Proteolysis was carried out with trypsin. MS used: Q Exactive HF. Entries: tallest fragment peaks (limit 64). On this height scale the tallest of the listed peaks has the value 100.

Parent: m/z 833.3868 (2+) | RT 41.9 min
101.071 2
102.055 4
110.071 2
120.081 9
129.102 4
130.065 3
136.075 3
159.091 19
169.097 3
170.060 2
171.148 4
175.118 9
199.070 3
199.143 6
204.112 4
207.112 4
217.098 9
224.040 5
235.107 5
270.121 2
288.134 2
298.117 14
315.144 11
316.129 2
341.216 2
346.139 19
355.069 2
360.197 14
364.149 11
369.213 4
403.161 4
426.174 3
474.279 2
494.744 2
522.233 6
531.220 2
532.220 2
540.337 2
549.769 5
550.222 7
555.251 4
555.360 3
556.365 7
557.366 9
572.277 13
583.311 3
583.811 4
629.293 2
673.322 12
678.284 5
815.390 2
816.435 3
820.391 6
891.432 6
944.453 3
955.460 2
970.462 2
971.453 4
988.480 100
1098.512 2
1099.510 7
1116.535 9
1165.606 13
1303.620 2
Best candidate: FSEWQPAFTPDNAR [99%]
Mods: none; Mass error: +0.4 ppm; Backbone bonds with an ion: 10 of 13; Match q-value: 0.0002
Fragment annotation:
101.071 2 imm(Q)
102.055 4 imm(E)
110.071 2 ?
120.081 9 imm(F)
129.102 4 ?
130.065 3 ?
136.075 3 ?
159.091 19 imm(W)
169.097 3 internal PA
170.060 2 ?
171.148 4 ?
175.118 9 y1
199.070 3 ?
199.143 6 ?
204.112 4 ?
207.112 4 a2
217.098 9 b2-H2O
224.040 5 ?
235.107 5 b2
270.121 2 ?
288.134 2 internal EW-CO
298.117 14 internal EW-H2O
315.144 11 internal WQ
316.129 2 internal EW
341.216 2 ?
346.139 19 b3-H2O
355.069 2 ?
360.197 14 y3
364.149 11 b3
369.213 4 ?
403.161 4 internal SEW
426.174 3 ?
474.279 2 ?
494.744 2 y9(2+)
522.233 6 a4
531.220 2 internal SEWQ
532.220 2 b4-H2O
540.337 2 ?
549.769 5 y10-H2O(2+)
550.222 7 b4
555.251 4 y5-NH3
555.360 3 ?
556.365 7 ?
557.366 9 ?
572.277 13 y5
583.311 3 ?
583.811 4 ?
629.293 2 internal PAFTPD
673.322 12 y6
678.284 5 b5
815.390 2 ?
816.435 3 ?
820.391 6 y7
891.432 6 y8
944.453 3 ?
955.460 2 ?
970.462 2 y9-H2O
971.453 4 y9-NH3
988.480 100 y9
1098.512 2 ?
1099.510 7 y10-NH3
1116.535 9 y10
1165.606 13 ?
1303.620 2 ?